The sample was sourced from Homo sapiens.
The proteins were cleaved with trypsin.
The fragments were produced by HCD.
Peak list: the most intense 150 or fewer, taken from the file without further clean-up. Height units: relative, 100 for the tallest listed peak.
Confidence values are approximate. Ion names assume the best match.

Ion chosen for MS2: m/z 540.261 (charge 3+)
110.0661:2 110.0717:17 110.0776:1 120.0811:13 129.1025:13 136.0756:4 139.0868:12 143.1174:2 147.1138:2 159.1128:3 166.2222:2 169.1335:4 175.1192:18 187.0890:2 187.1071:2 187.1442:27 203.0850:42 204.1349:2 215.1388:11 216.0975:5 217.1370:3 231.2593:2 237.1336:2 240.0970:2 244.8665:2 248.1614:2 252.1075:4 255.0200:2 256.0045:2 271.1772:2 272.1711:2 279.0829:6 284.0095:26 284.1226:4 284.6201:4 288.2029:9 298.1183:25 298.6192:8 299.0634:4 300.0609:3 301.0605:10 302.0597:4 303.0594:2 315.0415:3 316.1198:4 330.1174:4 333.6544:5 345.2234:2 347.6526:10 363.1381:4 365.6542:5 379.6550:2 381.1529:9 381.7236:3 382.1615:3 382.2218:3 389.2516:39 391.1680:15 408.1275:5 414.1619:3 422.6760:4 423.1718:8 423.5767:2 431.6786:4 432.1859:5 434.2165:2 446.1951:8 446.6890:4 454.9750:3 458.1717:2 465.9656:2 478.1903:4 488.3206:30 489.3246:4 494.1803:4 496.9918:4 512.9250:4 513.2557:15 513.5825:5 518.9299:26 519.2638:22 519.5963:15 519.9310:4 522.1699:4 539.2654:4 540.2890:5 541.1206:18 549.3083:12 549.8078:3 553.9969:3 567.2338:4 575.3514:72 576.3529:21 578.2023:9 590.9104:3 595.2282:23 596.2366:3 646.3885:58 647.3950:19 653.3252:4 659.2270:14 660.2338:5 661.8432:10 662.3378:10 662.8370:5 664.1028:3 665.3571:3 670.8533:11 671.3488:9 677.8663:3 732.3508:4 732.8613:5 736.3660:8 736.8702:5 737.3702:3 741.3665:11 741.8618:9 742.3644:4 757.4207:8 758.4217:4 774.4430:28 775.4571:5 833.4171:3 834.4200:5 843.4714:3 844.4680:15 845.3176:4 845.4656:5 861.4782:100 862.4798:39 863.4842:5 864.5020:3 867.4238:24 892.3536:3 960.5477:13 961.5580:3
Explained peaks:
  110.07 immonium H
  159.11 internal VS-CO
  175.12 y1
  187.11 internal VS
  187.14 internal TI-CO
  215.14 internal TI
  216.10 internal SQ
  237.13 internal HV
  252.11 internal NH
  271.18 y2-NH3
  279.08 b2
  288.20 y2
  330.12 b5++
  379.66 b6++
  381.15 internal ENH
  389.25 y3
  408.13 b3
  414.16 b7-H2O++
  423.17 b7++
  458.17 b4-CH4SO
  478.19 b8-H2O++
  488.32 y4
  489.32 y4 13C
  518.93 precursor-CH4SO+++
  519.26 precursor-CH4SO+++ 13C
  519.60 precursor-CH4SO+++ 13C2
  519.93 precursor-CH4SO+++ 13C3
  522.17 b4
  549.31 y10++
  549.81 y10++ 13C
  575.35 y5
  576.35 y5 13C
  595.23 b5-CH4SO
  596.24 b5-CH4SO 13C
  646.39 y6
  647.40 y6 13C
  659.23 b5
  660.23 b5 13C
  661.84 y12-H2O++
  662.34 y12-NH3++
  662.84 y12-NH3++ 13C
  670.85 y12++
  671.35 y12++ 13C
  736.37 y13++
  736.87 y13++ 13C
  737.37 y13++ 13C2
  757.42 y7-NH3
  758.42 y7-NH3 13C
  774.44 y7
  843.47 y8-H2O
  845.32 b7
  861.48 y8
  862.48 y8 13C
  863.48 y8 13C2
  960.55 y9
  961.56 y9 13C
Top hit: M[+15.9949]MENHVSQASVTIR (high); alternatively MM[+15.9949]ENHVSQASVTIR (very low)
PTMs: oxidation on M1
Formula: C65H111N21O23S2
Backbone bonds with an ion: 13 of 13
Protein: von Willebrand factor A domain-containing protein 8 (VWA8, A3KMH1)
Protein positions: 382-395
Species: Homo sapiens
Observed mass: 1617.761 Da